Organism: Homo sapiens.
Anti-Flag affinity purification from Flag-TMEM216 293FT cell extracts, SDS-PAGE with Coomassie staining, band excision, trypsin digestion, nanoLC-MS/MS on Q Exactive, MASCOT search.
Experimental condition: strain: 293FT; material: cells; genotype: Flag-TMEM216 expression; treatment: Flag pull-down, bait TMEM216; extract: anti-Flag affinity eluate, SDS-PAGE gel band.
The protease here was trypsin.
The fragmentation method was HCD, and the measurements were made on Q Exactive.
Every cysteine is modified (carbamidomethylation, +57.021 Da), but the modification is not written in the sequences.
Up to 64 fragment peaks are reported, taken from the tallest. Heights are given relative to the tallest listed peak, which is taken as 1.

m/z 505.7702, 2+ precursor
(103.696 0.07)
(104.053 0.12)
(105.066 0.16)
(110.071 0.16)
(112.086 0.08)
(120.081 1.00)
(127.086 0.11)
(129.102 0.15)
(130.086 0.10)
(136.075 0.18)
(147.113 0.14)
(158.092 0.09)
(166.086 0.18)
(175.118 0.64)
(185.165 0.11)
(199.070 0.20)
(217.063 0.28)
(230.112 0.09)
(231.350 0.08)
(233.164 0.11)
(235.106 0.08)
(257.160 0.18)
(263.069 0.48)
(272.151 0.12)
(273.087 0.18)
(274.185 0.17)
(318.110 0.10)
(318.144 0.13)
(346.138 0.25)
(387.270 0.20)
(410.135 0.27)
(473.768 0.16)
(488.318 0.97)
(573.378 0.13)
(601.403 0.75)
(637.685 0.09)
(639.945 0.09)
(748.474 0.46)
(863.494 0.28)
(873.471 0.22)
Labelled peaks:
m/z 175.118: y_1 +R
m/z 274.185: y_2 +V
m/z 387.270: y_3 +I
m/z 488.318: y_4 +T
m/z 601.403: y_5 +L
m/z 748.474: y_6 +F
m/z 863.494: y_7 +D
m/z 263.069: b_2 +M(ox)D
m/z 410.135: b_3 +F
m/z 158.092: y_1-NH3
m/z 257.160: y_2-NH3
m/z 199.070: b_2-CH4SO
m/z 346.138: b_3-CH4SO
m/z 473.768: parent-CH4SO²⁺
m/z 104.053: Imm-M
m/z 112.086: Imm-R-NH3
m/z 120.081: Imm-F
Likeliest peptide: M(ox)DFLTIVR
Assignment confidence: 0.99
Modifications: oxidation on M1
Chemical formula: C45H75N11O13S
Theoretical neutral mass: 1009.5267 Da
Error: -0.8 ppm
Intensity explained: 67%
Bond coverage: 7 of 7
Species: Homo sapiens